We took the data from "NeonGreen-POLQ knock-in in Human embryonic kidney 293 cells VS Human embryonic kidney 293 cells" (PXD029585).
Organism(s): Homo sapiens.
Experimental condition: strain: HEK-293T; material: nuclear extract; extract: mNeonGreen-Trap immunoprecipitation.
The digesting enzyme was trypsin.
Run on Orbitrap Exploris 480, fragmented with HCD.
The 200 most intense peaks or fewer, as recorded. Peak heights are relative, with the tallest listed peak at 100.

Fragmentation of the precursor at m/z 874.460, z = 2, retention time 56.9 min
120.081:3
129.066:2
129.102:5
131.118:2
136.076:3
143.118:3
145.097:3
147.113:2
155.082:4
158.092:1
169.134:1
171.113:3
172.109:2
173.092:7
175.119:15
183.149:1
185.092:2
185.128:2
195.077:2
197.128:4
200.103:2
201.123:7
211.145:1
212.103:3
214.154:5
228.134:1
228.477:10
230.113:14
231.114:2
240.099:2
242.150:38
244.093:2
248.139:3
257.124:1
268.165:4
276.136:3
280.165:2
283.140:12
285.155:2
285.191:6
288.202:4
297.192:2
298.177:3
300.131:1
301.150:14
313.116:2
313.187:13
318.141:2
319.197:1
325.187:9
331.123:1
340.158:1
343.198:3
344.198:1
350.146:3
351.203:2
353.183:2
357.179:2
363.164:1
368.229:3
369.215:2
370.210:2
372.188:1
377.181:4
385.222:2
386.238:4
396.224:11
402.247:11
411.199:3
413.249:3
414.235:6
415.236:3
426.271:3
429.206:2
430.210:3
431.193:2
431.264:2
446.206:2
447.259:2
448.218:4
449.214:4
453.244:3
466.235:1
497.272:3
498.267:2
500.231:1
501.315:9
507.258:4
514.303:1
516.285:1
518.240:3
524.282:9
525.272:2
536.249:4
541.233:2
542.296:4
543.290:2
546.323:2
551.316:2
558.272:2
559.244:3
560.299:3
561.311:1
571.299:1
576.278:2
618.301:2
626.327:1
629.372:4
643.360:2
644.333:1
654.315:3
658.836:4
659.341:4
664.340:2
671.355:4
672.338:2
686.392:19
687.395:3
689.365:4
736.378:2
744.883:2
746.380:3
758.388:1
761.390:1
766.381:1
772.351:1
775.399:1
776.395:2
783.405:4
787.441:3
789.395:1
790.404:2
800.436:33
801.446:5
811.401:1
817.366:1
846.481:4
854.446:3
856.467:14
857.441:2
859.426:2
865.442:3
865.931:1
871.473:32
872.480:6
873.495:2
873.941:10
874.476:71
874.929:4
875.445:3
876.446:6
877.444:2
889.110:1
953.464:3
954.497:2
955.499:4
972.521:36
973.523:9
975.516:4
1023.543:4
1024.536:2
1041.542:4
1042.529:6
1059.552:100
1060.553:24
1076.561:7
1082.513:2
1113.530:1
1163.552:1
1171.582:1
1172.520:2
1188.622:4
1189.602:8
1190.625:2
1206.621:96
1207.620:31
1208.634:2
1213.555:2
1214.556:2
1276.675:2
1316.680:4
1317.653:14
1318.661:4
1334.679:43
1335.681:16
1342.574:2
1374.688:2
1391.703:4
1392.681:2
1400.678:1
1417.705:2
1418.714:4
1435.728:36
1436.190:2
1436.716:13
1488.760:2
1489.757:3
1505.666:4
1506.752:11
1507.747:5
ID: AGIATQFSTANGQVNLR 99%
Calculated monoisotopic mass: 1746.9013 Da
Bond coverage: 15 of 16
Protein match: Zinc finger protein 148 (ZNF148, Q9UQR1)
Residues: 742-758
Species: Homo sapiens
Matched peaks: 175.119: y1; 288.202: y2; 402.247: y3; 501.315: y4; 629.372: y5; 686.392: y6; 800.436: y7; 871.473: y8; 972.521: y9; 1059.552: y10; 1206.621: y11; 1334.679: y12; 1435.728: y13; 1506.752: y14; 129.066: b2; 242.150: b3; 313.187: b4; 414.235: b5; 542.296: b6; 689.365: b7; 776.395: b8; 158.092: y1-NH3; 385.222: y3-NH3; 783.405: y7-NH3; 854.446: y8-NH3; 955.499: y9-NH3; 1041.542: y10-H2O; 1042.529: y10-NH3; 1189.602: y11-NH3; 1316.680: y12-H2O; 1317.653: y12-NH3; 658.836: y12-H2O²⁺; 1417.705: y13-H2O; 1488.760: y14-H2O; 744.883: y14-H2O²⁺; 396.224: b5-H2O; 524.282: b6-H2O; 671.355: b7-H2O; 672.338: b7-NH3; 758.388: b8-H2O; 859.426: b9-H2O; 214.154: a3; 285.191: a4; 386.238: a5; 143.118: int(GI-CO); 145.097: int(AT-CO); 155.082: int(AT-H2O); 171.113: int(GI); 173.092: int(AT); 185.128: int(IA); 212.103: int(TQ-H2O); 228.134: int(QV); 230.113: int(TQ); 248.139: int(QF-CO); 276.136: int(QF); 283.140: int(ATQ-H2O); 285.155: int(GQV); 300.131: int(NGQ); 301.150: int(ATQ); 343.198: int(GIAT); 363.164: int(QFS); 377.181: int(TQF); 448.218: int(ATQF); 120.081: imm. F; 231.114: int(TQ) M+1; 415.236: b5 M+1; 659.341: y12-H2O²⁺ M+1; 687.395: y6 M+1; 801.446: y7 M+1; 872.480: y8 M+1; 973.523: y9 M+1; 1060.553: y10 M+1; 1207.620: y11 M+1; 1318.661: y12-NH3 M+1; 1335.681: y12 M+1; 1418.714: y13-H2O M+1; 1489.757: y14-H2O M+1; 1507.747: y14 M+1